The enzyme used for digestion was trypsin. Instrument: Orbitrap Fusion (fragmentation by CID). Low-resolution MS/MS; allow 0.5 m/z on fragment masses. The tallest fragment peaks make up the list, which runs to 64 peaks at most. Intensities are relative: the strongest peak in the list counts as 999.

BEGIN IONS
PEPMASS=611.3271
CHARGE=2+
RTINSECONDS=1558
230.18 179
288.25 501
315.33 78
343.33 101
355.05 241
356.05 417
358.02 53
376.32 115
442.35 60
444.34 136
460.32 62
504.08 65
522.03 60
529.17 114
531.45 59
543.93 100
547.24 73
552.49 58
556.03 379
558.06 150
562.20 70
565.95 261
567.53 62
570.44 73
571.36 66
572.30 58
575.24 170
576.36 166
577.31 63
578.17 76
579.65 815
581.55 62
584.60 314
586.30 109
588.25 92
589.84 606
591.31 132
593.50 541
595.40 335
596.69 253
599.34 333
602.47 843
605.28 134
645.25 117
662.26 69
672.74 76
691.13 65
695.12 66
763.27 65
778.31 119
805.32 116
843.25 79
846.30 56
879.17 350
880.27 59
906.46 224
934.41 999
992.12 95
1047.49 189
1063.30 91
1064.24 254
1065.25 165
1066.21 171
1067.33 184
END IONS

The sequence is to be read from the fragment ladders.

With a charge of 2+, the precursor at m/z 611.3271 amounts to 1220.640 Da as a neutral molecule.

y series, reading in from the C-terminus, initial value water plus a proton (19.018):
y2 288.25: +269.23 = a gap that could be L/I + R
y 691.13: +402.88 = a gap of unknown composition
y 778.31: +87.18 = S
y 879.17: +100.86 = T
From the final y ion to the whole peptide (MH+): 342.48 = L/I with the terminal +229.16

b-ion series, N-terminus onward, starting at 1.007 (a proton):
b1 343.33: +342.32 = L/I with the terminal +229.16
b2 444.34: +101.01 = T
b3 531.45: +87.11 = S
b4 645.25: +113.80 = N
b5 805.32: +160.07 = C(+57.02)
b6 934.41: +129.09 = E
b7 1047.49: +113.08 = L/I
Remainder from the last b ion to MH+ minus water: 156.15 = R

(tmt)-LTSNC(cam)EIR, calculated mass 1220.639 Da, is the peptide that was matched. Note that the steps do not separate L from I.

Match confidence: 99%
Peaks accounted for:
288.25 → y2
691.13 → y5
778.31 → y6
879.17 → y7
343.33 → b1
444.34 → b2
531.45 → b3
645.25 → b4
805.32 → b5
934.41 → b6
1047.49 → b7
315.33 → a1
906.46 → a6
602.47 → precursor-H2O++
880.27 → y7 isotope